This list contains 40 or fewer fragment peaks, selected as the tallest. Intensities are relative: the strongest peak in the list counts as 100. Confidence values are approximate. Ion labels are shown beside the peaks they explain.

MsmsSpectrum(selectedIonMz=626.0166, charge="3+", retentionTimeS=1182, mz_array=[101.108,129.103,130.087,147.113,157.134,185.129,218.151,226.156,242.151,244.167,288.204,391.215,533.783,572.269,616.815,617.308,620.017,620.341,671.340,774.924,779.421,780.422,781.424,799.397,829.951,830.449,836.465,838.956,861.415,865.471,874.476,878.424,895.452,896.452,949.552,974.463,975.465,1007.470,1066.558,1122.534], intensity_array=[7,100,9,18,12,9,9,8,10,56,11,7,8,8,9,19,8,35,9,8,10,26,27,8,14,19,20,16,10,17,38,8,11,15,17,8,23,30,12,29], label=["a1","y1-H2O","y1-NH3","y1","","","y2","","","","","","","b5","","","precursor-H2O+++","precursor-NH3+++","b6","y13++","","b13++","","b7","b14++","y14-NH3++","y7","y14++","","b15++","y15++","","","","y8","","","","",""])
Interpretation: KAQEDVQKLTDRFVAK [99%]
Formula: C82H138N24O26 | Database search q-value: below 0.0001 | Source protein: Ribosome-recycling factor (frr, Q72DQ9) | Protein's organism: Nitratidesulfovibrio vulgaris | Precursor neutral mass: 1875.028 Da | Residues the ladder does not order: E4-D5, T10-F13

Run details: The study covers Nitratidesulfovibrio vulgaris str. Hildenborough and Methanococcus maripaludis S2. The digestion used trypsin. Fragmentation by HCD; spectra measured on Orbitrap Exploris 480.